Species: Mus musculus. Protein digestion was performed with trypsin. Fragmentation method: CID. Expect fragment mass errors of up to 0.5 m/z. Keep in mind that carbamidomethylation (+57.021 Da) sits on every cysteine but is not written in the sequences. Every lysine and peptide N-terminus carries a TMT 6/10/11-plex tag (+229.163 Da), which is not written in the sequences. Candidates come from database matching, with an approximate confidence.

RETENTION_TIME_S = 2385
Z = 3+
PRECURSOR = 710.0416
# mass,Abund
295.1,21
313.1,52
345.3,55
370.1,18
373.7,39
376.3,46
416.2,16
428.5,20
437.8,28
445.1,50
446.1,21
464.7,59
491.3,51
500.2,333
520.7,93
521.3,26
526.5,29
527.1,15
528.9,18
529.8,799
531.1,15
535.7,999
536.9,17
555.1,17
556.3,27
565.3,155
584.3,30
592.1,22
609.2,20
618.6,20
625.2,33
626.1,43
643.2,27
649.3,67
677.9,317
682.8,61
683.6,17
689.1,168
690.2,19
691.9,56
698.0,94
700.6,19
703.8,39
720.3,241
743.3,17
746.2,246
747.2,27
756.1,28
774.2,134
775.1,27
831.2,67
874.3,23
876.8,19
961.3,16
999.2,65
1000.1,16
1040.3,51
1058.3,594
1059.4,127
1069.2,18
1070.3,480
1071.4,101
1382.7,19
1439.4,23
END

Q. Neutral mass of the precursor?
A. Applying (m/z − 1.00728) × 3 yields 2127.103 Da.

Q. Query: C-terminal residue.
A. The residue is lysine (K).

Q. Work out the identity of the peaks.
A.
y_5²⁺ 373.7
b_2 445.1
b_8²⁺ 500.2
y_8-H2O²⁺ 520.7
b_9-H2O²⁺ 526.5
y_8²⁺ 529.8
b_9²⁺ 535.7
y_9-H2O²⁺ 556.3
y_9²⁺ 565.3
b_10²⁺ 584.3
y_3 592.1
b_4-H2O 625.2
b_4-NH3 626.1
b_4 643.2
y_11²⁺ 649.3
y_12²⁺ 677.9
y_4 689.1
y_4 M+1 690.2
prec-H2O³⁺ 703.8
b_13²⁺ 720.3
y_5 746.2
y_5 M+1 747.2
b_5-H2O 756.1
b_5 774.2
b_5 M+1 775.1
b_6 831.2
y_6 874.3
y_7 961.3
b_8 999.2
b_8 M+1 1000.1
y_8 1058.3
y_8 M+1 1059.4
b_9 1070.3
b_9 M+1 1071.4
b_13 1439.4

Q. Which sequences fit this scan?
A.
1) TNPTMGPAAPSQGPTDK 99%

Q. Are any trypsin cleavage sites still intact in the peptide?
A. Missed cleavages: none.